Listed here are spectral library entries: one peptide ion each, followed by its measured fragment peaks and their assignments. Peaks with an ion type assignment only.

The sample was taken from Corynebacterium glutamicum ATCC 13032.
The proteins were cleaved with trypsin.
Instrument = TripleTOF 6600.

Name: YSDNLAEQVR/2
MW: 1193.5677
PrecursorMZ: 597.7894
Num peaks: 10
136.0755 100 imm. Y
223.1040 13 a2
531.2941 9 y4
585.2925 6 y5-17
602.3276 31 y5
715.4097 11 y6
812.4184 8 y7-17
829.4454 21 y7
944.4953 8 y8
1031.5176 10 y9
Probability: 99%